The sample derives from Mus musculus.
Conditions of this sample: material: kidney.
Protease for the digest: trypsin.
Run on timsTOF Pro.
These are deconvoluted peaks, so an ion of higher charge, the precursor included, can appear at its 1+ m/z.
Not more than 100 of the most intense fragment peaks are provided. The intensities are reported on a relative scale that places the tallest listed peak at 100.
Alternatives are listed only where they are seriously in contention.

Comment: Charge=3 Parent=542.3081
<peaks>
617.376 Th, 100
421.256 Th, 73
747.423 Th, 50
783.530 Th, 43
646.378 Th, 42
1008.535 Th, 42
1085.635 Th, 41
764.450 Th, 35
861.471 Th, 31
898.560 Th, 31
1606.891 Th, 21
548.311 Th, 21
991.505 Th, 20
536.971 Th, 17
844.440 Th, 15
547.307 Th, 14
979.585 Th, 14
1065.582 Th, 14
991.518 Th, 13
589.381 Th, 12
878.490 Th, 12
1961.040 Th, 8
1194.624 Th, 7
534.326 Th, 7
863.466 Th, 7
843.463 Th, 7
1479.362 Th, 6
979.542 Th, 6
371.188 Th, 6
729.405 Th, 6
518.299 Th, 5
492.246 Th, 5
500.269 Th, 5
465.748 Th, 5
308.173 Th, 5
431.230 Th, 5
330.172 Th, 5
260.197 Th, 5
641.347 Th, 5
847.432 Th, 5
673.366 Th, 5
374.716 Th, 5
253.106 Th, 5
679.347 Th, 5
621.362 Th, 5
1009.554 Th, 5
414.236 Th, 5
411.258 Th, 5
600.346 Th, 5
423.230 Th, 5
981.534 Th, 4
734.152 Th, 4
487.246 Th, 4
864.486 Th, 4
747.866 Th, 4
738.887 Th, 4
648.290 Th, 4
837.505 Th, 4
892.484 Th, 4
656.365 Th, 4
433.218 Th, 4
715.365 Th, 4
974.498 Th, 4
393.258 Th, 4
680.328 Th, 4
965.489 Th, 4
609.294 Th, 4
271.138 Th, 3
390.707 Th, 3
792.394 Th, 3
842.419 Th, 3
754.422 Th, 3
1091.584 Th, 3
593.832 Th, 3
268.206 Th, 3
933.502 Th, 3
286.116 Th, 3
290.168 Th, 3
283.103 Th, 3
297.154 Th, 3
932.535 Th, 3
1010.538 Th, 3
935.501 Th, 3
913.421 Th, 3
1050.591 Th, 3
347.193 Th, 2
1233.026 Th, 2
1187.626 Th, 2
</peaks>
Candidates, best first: {"HLGLPVFNTVK(lac)EAK": 0.70}
Observed mass: 1623.902 Da
Annotation: y(3) +EAK at 347.193, y(4) +K(lac) at 547.307, y(5) +V at 646.378, y(6) +T at 747.423, y(7) +N at 861.471, y(7)^2 at 431.230, y(8) +F at 1008.535, b(3) +HLG at 308.173, b(4) +L at 421.256, b(5) +P at 518.299, b(6) +V at 617.376, b(7) +F at 764.450, b(8) +N at 878.490, b(9) +T at 979.542, y(3)-NH3 at 330.172, y(6)-H2O at 729.405, y(7)-H2O at 843.463, y(7)-NH3 at 844.440, y(8)-NH3 at 991.505, y(10)-NH3 at 1187.626, y(10)-H2O^2 at 593.832, a(6) at 589.381, internal VK(lac)EA at 500.269